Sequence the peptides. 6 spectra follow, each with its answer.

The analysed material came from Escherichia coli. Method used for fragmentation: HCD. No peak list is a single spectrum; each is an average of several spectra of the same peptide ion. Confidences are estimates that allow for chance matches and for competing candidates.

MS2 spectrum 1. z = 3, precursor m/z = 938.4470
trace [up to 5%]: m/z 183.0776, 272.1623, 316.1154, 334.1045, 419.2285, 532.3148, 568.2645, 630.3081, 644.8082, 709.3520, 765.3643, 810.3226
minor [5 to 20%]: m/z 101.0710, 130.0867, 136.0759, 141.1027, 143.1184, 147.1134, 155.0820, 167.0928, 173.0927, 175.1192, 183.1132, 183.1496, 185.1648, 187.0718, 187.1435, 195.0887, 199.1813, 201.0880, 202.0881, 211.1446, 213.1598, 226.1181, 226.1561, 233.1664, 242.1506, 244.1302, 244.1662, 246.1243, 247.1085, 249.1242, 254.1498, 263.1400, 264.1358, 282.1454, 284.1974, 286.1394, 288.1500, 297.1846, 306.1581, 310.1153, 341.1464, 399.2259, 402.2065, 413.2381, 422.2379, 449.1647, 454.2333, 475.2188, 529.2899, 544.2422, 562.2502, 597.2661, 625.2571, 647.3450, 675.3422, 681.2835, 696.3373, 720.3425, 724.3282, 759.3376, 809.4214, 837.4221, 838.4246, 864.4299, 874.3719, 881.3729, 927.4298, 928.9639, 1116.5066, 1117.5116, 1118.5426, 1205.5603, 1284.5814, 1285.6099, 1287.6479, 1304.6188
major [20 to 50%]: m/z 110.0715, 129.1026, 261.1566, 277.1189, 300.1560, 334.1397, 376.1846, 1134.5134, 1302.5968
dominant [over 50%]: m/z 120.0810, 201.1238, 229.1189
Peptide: DLFEGLLVSDLDGHPAPGVAE(+31.99)SWDNK
Reliability: 90%
Elemental formula: C124H185N31O44 | Bond coverage: 12 of 25
Assignments:
m/z 110.0715: immonium H
m/z 120.0810: immonium F
m/z 129.1026: y1-H2O+
m/z 130.0867: y1-NH3+
m/z 147.1134: y1+
m/z 155.0820: internal PG
m/z 167.0928: internal GH-CO
m/z 185.1648: internal LV-CO
m/z 187.0718: internal EG
m/z 195.0887: internal GH
m/z 201.1238: a2+
m/z 213.1598: internal LV
m/z 226.1181: internal APG
m/z 229.1189: b2+
m/z 244.1302: y2-NH3+
m/z 249.1242: internal FE-CO
m/z 254.1498: internal PGV
m/z 261.1566: y2+
m/z 277.1189: internal FE
m/z 282.1454: internal EGL-H2O
m/z 284.1974: internal GLL
m/z 286.1394: internal LDG
m/z 300.1560: internal EGL
m/z 306.1581: internal HPA
m/z 310.1153: internal DGH
m/z 334.1397: internal FEG
m/z 376.1846: b3+
m/z 413.2381: internal EGLL
m/z 422.2379: internal PAPGV
m/z 544.2422: b5-H2O+
m/z 562.2502: b5+
m/z 647.3450: a6+
m/z 675.3422: b6+
m/z 720.3425: y13++
m/z 810.3226: y6+
m/z 881.3729: y7+
m/z 1116.5066: y10-H2O+
m/z 1117.5116: y10-NH3+
m/z 1134.5134: y10+
m/z 1205.5603: y11+
m/z 1284.5814: y12-H2O+
m/z 1285.6099: y12-NH3+
m/z 1302.5968: y12+

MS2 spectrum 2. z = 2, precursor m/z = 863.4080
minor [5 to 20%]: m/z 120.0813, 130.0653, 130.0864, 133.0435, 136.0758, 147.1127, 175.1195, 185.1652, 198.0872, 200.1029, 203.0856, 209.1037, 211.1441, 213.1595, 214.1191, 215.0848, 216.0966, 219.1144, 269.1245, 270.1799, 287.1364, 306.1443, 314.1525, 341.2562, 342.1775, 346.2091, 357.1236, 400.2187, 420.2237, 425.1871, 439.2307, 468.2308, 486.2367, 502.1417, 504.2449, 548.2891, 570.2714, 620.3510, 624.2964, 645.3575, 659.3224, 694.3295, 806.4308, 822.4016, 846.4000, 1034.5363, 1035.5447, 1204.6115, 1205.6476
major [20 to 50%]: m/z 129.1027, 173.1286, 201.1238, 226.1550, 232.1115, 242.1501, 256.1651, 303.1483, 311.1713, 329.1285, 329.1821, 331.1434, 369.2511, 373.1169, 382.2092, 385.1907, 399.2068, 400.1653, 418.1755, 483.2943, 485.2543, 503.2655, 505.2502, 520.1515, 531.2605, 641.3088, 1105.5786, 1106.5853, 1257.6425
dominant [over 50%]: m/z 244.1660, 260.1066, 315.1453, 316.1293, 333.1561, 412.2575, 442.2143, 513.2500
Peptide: C(+57.02)VN(+0.98)M(+15.99)VADLWHAPAPK
Reliability: 99%
Elemental formula: C76H116N20O22S2 | Bond coverage: 9 of 14
Assignments:
m/z 129.1027: y1-H2O+
m/z 130.0864: y1-NH3+
m/z 133.0435: a1+
m/z 147.1127: y1+
m/z 226.1550: y2-H2O+
m/z 232.1115: a2+
m/z 244.1660: y2+
m/z 260.1066: b2+
m/z 357.1236: b3-H2O+
m/z 412.2575: y4+
m/z 483.2943: y5+
m/z 620.3510: y6+
m/z 806.4308: y7+
m/z 1034.5363: y9+
m/z 1035.5447: y9+ iso1
m/z 1105.5786: y10+
m/z 1106.5853: y10+ iso1

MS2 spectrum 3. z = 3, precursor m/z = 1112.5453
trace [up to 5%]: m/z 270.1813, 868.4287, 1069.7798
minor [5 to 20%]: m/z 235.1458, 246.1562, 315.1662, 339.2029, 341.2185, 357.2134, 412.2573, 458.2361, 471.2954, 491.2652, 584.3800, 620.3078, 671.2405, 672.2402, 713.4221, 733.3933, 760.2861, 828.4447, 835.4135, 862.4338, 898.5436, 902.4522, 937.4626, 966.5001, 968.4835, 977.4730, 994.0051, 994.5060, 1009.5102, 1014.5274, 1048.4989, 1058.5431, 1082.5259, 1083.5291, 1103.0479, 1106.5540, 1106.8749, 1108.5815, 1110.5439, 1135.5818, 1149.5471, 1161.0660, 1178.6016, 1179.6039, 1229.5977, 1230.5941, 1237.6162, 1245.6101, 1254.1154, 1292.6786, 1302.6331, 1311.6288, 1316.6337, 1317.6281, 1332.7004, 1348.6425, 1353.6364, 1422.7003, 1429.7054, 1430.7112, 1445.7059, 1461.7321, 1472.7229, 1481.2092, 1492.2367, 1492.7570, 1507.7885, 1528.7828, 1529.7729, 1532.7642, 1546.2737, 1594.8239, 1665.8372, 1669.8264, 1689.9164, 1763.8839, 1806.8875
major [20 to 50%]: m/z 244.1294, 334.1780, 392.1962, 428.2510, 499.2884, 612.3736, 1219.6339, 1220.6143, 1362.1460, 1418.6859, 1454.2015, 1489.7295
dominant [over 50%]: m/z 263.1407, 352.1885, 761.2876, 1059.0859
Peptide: DKLAAITDWTAEN(+0.98)VHHAIQATADELEVGMGK
Reliability: 99%
Elemental formula: C144H227N39O50S | Bond coverage: 21 of 30
Assignments:
m/z 244.1294: b2+
m/z 339.2029: b3-H2O+
m/z 357.2134: b3+
m/z 392.1962: y4+
m/z 428.2510: b4+
m/z 471.2954: a5+
m/z 491.2652: y5+
m/z 499.2884: b5+
m/z 584.3800: a6+
m/z 612.3736: b6+
m/z 620.3078: y6+
m/z 713.4221: b7+
m/z 733.3933: y7+
m/z 828.4447: b8+
m/z 835.4135: y16++
m/z 862.4338: y8+
m/z 977.4730: y9+
m/z 994.5060: b18++
m/z 1014.5274: b9+
m/z 1048.4989: y10+
m/z 1106.5540: parent-H2O+++
m/z 1106.8749: parent-NH3+++
m/z 1149.5471: y11+
m/z 1237.6162: b23++
m/z 1348.6425: y13+
m/z 1353.6364: y25-H2O++
m/z 1445.7059: y27-H2O++
m/z 1461.7321: y14+
m/z 1472.7229: b27++
m/z 1481.2092: y28-H2O++
m/z 1492.2367: b28-H2O++
m/z 1492.7570: b28-H2O++ iso1
m/z 1532.7642: y15+
m/z 1669.8264: y16+
m/z 1806.8875: y17+

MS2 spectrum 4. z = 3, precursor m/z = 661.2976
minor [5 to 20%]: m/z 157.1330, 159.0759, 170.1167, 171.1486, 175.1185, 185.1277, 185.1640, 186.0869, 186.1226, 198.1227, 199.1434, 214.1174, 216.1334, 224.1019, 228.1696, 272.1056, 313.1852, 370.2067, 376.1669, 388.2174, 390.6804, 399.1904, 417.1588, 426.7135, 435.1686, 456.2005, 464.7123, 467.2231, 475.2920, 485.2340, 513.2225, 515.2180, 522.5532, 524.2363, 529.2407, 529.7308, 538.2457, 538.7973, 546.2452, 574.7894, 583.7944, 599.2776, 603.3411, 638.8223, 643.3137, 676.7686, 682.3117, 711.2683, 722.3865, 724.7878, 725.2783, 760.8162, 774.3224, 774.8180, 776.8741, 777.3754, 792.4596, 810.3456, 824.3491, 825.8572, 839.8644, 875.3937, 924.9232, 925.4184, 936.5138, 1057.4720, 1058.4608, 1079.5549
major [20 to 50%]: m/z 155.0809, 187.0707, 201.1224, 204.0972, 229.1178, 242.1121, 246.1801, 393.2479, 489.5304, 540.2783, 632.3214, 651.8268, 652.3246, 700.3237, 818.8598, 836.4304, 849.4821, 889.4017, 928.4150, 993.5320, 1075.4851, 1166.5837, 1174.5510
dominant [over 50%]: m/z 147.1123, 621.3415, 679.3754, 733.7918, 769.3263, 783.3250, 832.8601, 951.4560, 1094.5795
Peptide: C(+39.99)KYC(+57.02)EKEFSHNVVLAN(+0.98)
Reliability: 99%
Bond coverage: 8 of 15
Assignments:
m/z 187.0707: y2-H2O+
m/z 272.1056: b2+
m/z 417.1588: b3-H2O+
m/z 435.1686: b3+
m/z 676.7686: b10++
m/z 724.7878: b11-H2O++
m/z 725.2783: b11-NH3++
m/z 733.7918: b11++
m/z 774.3224: b12-H2O++
m/z 774.8180: b12-NH3++
m/z 783.3250: b12++
m/z 824.3491: b13-NH3++
m/z 832.8601: b13++
m/z 836.4304: y8-H2O+
m/z 889.4017: b14++
m/z 924.9232: b15++
m/z 925.4184: b15++ iso1

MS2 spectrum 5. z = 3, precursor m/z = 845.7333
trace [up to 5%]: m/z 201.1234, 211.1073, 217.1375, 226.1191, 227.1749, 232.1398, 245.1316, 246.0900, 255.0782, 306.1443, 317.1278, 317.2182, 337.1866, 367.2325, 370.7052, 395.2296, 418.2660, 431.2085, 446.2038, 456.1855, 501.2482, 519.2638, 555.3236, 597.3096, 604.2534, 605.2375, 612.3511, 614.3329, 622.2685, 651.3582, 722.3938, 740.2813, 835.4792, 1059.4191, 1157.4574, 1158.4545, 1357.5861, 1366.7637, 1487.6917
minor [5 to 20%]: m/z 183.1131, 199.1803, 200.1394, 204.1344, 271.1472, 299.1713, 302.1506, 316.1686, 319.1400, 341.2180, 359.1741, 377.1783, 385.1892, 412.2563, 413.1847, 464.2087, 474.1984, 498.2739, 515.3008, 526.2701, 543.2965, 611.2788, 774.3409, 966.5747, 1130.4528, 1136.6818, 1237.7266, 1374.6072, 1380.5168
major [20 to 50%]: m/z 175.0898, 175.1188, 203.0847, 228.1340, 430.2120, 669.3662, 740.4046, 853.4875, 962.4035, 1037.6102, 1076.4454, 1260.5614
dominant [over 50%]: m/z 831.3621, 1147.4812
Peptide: ATFGNMGMN(+0.98)DEETVALIAGGHTLGK
Reliability: 95%
Elemental formula: C107H171N29O38S2 | Bond coverage: 15 of 24
Assignments:
m/z 201.1234: y4-NH3++
m/z 204.1344: y2+
m/z 299.1713: internal IAGG
m/z 302.1506: b3-H2O+
m/z 306.1443: internal TFG
m/z 317.2182: y3+
m/z 319.1400: internal FGN
m/z 359.1741: b4-H2O+
m/z 370.7052: y8++
m/z 377.1783: b4+
m/z 418.2660: y4+
m/z 474.1984: b5-NH3+
m/z 555.3236: y5+
m/z 604.2534: b6-H2O+
m/z 605.2375: b6-NH3+
m/z 612.3511: y6+
m/z 622.2685: b6+
m/z 651.3582: y7-H2O+
m/z 669.3662: y7+
m/z 722.3938: y8-H2O+
m/z 740.4046: y8+
m/z 835.4792: y9-H2O+
m/z 853.4875: y9+
m/z 966.5747: y10+
m/z 1037.6102: y11+
m/z 1136.6818: y12+
m/z 1237.7266: y13+
m/z 1366.7637: y14+

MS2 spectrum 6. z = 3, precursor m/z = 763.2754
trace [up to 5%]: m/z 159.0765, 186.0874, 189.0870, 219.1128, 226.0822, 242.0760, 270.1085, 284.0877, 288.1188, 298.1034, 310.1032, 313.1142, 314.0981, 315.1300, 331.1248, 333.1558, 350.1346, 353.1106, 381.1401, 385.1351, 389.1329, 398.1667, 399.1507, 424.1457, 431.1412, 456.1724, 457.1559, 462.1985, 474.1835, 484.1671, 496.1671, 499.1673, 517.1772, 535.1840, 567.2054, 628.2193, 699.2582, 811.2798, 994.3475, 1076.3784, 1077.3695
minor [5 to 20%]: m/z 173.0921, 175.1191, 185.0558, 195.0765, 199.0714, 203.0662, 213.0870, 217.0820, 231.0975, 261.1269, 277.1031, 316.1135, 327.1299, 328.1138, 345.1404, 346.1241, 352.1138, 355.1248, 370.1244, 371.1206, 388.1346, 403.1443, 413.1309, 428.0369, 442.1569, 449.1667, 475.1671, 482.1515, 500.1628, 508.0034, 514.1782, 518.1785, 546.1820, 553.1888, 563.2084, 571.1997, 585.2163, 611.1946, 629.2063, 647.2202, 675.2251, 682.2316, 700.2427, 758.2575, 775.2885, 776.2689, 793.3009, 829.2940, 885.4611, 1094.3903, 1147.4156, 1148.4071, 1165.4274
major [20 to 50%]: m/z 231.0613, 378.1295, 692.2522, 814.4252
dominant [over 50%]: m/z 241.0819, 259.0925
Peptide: DDFANETADDAEAGDSEEEEE
Reliability: 99%
Elemental formula: C89H126N22O49 | Bond coverage: 11 of 20
Assignments:
m/z 203.0662: a2+
m/z 231.0613: b2+
m/z 259.0925: y2-H2O+
m/z 270.1085: internal TAD-H2O
m/z 277.1031: y2+
m/z 288.1188: internal TAD
m/z 298.1034: internal DAE-H2O
m/z 315.1300: internal ANE
m/z 316.1135: internal DAE
m/z 327.1299: internal NET-H2O
m/z 328.1138: internal SEE-H2O
m/z 331.1248: internal AGDS
m/z 333.1558: internal FAN
m/z 345.1404: internal NET
m/z 346.1241: internal SEE
m/z 350.1346: a3+
m/z 378.1295: b3+
m/z 388.1346: y3-H2O+
m/z 389.1329: internal GDSE
m/z 403.1443: internal TADD
m/z 431.1412: internal DDAE
m/z 449.1667: b4+
m/z 462.1985: internal FANE
m/z 475.1671: internal SEEE
m/z 517.1772: y4-H2O+
m/z 535.1840: y4+
m/z 546.1820: b5-NH3+
m/z 563.2084: b5+
m/z 675.2251: b6-NH3+
m/z 692.2522: b6+
m/z 775.2885: b7-H2O+
m/z 776.2689: b7-NH3+
m/z 793.3009: b7+
m/z 994.3475: y9+
m/z 1076.3784: b10-H2O+
m/z 1077.3695: b10-NH3+
m/z 1094.3903: b10+
m/z 1147.4156: b11-H2O+
m/z 1148.4071: b11-NH3+
m/z 1165.4274: b11+